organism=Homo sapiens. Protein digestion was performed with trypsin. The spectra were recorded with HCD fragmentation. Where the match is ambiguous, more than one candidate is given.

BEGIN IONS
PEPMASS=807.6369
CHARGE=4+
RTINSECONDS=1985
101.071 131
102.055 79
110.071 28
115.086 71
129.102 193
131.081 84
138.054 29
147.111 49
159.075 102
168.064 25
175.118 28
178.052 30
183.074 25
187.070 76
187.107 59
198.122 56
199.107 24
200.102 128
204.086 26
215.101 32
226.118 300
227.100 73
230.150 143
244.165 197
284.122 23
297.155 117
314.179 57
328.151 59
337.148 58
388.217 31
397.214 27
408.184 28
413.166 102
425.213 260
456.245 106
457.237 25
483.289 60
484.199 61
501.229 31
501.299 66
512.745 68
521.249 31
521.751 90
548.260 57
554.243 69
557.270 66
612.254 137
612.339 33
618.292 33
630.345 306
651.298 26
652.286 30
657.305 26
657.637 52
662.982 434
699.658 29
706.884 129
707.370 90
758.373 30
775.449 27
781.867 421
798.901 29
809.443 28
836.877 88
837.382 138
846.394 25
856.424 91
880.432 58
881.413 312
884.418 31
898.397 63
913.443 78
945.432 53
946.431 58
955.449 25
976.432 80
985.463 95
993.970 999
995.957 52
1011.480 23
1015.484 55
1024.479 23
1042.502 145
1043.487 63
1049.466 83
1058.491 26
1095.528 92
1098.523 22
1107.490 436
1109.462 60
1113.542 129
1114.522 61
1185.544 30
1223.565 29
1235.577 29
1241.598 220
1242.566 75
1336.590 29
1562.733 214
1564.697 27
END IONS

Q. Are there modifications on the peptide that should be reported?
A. No, nothing to report.

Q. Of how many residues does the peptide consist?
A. 30 residues long.

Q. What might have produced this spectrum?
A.
#1 SATKLEPEGEAQPQAQPETKPEGTAMQMSR (99%)

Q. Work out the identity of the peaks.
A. y1 (175.118); y4 (521.249); y5 (652.286); y8 (881.413); y10 (1107.490); y10(2+) (554.243); y11 (1235.577); y11(2+) (618.292); y14 (1562.733); y14(2+) (781.867); y17(2+) (945.432); y18(2+) (993.970); y18(3+) (662.982); b2 (159.075); b4 (388.217); b5 (501.299); b6 (630.345); b9(2+) (457.237); b10 (1042.502); b10(2+) (521.751); b11 (1113.542); b11(2+) (557.270); b12 (1241.598); y15-H2O(2+) (836.877); y15-NH3(2+) (837.382); y18-NH3(2+) (985.463); y23-NH3(2+) (1242.566); b5-H2O (483.289); b6-H2O (612.339); b10-H2O (1024.479); b10-H2O(2+) (512.745); b11-H2O (1095.528); b11-H2O(2+) (548.260); a2 (131.081); int(EG) (187.070); int(QP-CO) (198.122); int(EP-CO) (199.107); int(AQ) (200.102); int(QP) (226.118); int(EP) (227.100); int(TK) (230.150); int(PEG) (284.122); int(AQP) (297.155); int(PET) (328.151); int(EPEG) (413.166); int(AQPQ) (425.213); int(PETK) (456.245); int(PEGEA) (484.199); imm Q (101.071); imm E (102.055)

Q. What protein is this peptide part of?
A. Testis-specific serine/threonine-protein kinase 1 (TSSK1B, Q9BXA7), residues 308 to 337.

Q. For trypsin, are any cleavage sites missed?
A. 1 skipped, after K4.